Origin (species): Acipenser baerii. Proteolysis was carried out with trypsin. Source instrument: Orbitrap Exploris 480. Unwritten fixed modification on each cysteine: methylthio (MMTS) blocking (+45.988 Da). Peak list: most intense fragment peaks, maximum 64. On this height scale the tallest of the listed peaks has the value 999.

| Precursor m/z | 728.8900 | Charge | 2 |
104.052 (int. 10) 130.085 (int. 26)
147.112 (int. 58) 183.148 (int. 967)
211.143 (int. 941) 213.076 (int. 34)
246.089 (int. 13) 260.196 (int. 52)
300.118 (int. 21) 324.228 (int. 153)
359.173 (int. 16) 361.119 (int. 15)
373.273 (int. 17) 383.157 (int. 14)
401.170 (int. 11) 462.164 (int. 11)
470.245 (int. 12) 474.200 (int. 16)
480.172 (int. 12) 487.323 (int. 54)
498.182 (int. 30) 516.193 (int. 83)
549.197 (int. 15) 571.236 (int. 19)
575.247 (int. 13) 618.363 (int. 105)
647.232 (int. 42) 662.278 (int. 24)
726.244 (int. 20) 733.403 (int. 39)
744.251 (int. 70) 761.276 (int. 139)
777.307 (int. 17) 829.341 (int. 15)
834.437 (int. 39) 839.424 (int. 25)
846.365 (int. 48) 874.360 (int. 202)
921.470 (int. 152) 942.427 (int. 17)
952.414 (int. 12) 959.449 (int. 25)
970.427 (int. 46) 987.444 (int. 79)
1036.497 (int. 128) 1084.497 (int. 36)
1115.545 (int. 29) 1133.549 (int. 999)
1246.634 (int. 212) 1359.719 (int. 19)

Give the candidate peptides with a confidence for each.
PILPDSTDMNILK 0.99

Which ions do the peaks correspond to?
imm. M (104.052), y1-NH3 (130.085), y1 (147.112), a2 (183.148), b2 (211.143), internal MN (246.089), y2 (260.196), internal PDS (300.118), b3 (324.228), internal MNI (359.173), internal DMN (361.119), internal TDMN (462.164), internal DMNI (474.200), y4 (487.323), internal PDSTD (516.193), y5 (618.363), internal PDSTDM (647.232), y7 (834.437), y8 (921.470), y9 (1036.497), b10 (1084.497), y10-H2O (1115.545), y10 (1133.549), y11 (1246.634), y12 (1359.719)

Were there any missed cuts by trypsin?
Missed cleavages: none.